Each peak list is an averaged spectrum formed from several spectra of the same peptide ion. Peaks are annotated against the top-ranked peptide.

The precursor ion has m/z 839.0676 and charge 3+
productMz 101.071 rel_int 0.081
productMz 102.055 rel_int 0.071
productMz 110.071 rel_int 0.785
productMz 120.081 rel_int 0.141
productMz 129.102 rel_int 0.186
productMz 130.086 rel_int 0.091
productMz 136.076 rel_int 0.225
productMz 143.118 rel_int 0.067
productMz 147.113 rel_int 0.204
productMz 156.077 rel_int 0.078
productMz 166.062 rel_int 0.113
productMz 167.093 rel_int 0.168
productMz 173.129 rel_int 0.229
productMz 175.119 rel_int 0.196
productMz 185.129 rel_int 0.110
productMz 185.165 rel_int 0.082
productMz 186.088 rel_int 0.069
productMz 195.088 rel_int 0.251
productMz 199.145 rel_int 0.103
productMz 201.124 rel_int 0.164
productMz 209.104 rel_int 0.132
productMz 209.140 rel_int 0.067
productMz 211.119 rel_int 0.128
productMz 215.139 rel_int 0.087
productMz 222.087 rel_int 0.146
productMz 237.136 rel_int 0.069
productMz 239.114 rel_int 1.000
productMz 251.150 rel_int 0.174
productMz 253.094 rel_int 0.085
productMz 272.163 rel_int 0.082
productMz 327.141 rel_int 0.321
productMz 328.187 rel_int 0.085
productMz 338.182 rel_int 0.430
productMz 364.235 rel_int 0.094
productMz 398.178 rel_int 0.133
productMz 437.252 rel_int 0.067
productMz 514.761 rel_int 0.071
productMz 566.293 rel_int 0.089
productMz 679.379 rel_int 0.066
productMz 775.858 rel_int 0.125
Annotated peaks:
* 327.141 = y3
* 398.178 = y4
* 239.114 = b2
* 338.182 = b3
* 437.252 = b4
* 566.293 = b5
* 679.379 = b6
* 514.761 = b9++
* 211.119 = a2
* 199.145 = int. VV
* 209.104 = int. AH
* 209.140 = int. HV-CO
* 237.136 = int. HV
* 253.094 = int. DH
* 328.187 = int. VVE
* 102.055 = imm E
* 110.071 = imm H
Proposed sequence: THVVELPDHM[Oxidation]LDGLETGASVAHNG
Match probability: 90%
Modified residues: oxidation on M10
Theoretical neutral mass: 2514.1809 Da
Intensity explained: 54%
Source protein: Riboflavin synthase (ribC, P0AFU8)
Protein positions: 23-46
Species: Escherichia coli
Residues whose order the peaks leave open: T1-H2, P7-H9, M10-V20, H22-G24

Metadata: The biological source of the sample is Escherichia coli. Fragmentation type: HCD.